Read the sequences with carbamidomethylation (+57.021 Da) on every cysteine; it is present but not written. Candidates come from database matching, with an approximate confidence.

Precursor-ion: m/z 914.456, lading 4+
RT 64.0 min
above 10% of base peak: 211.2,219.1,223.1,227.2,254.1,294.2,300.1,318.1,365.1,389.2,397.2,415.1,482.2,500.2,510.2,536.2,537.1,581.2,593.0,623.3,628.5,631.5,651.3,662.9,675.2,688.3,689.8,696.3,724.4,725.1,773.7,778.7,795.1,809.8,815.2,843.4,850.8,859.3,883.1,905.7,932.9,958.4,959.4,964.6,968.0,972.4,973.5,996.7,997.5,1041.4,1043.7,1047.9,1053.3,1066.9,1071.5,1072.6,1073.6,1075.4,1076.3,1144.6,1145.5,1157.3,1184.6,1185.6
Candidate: LPIWIADYVLASYGTGAVM[+15.9949]AVPGHDERDFEFAK
Match confidence: 98%
Modifications: oxidation on M19 | Chemical formula: C169H248N40O49S | Calculated mass: 3653.7865 Da | Matched intensity: 37% | Bond coverage: 15 of 32 | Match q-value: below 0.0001 | Protein: Leucine--tRNA ligase (leuS, P36430) | Protein positions: 318-350 | Species: Bacillus subtilis
Interpreted peaks: 211.2 -> b2 | 365.1 -> y3 | 510.2 -> b4 | 623.3 -> b5 | 724.4 -> y12^2+ | 883.1 -> y15^2+ | 932.9 -> y16^2+ | 968.0 -> y17^2+ | 972.4 -> b8 | 973.5 -> b8 isotope | 996.7 -> y18^2+ | 1041.4 -> y8 | 1071.5 -> b9 | 1072.6 -> b9 isotope | 1075.4 -> y20^2+ | 1157.3 -> y21^2+ | 1184.6 -> b10 | 1185.6 -> b10 isotope

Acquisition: The material is from Bacillus subtilis subsp. subtilis NCIB 3610 = ATCC 6051 = DSM 10. Cleavage enzyme: trypsin. Fragmented by HCD. Fragment m/z values are accurate only to about 0.5.